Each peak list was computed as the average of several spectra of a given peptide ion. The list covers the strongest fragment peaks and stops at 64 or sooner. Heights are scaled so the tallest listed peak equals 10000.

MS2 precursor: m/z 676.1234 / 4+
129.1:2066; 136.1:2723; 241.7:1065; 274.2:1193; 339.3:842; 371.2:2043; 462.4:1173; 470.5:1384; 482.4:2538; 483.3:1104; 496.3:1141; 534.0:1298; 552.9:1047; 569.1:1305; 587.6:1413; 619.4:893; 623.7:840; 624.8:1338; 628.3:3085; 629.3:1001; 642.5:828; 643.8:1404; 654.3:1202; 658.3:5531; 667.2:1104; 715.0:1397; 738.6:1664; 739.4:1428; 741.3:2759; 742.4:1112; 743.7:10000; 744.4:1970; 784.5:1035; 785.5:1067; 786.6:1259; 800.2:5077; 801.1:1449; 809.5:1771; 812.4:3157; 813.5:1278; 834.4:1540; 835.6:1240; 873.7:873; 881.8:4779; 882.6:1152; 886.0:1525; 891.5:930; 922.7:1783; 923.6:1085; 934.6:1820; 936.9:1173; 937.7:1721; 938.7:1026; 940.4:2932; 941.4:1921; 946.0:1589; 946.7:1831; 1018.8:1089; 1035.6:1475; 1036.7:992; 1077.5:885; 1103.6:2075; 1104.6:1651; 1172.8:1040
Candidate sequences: {"MRPENLAQYIGQQHLLAAGKPLPR": "99%"}
Mods: none | Formula: C120H197N37O32S | Calculated monoisotopic mass: 2700.4646 Da | Protein match: Replication-associated recombination protein A (rarA, P0AAZ4) | Protein positions: 20-43 | Protein's organism: Escherichia coli | Order not shown by the fragments: M1-N5, A18-K20, P21-R24
Interpreted peaks: y4 = 482.4, y7 = 738.6, y8 = 809.5, y9 = 922.7, y10 = 1035.6, y11 = 1172.8, y13^2+ = 715.0, y14^2+ = 743.7, y15^2+ = 800.2, y15^3+ = 534.0, y16^2+ = 881.8, y17^2+ = 946.0, b5 = 628.3, b6 = 741.3, b6^2+ = 371.2, b7 = 812.4, b8 = 940.4, b9 = 1103.6, b4-18 or y14^3+ = 496.3, immonium Y = 136.1, y4 13C = 483.3, b5 13C = 629.3, b6 13C = 742.4, b7 13C = 813.5, y9 13C = 923.6, b8 13C = 941.4, y10 13C = 1036.7, b9 13C = 1104.6

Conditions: The specimen is from Escherichia coli. Fragmentation: HCD. MS2 resolution: low (0.5 m/z tolerance).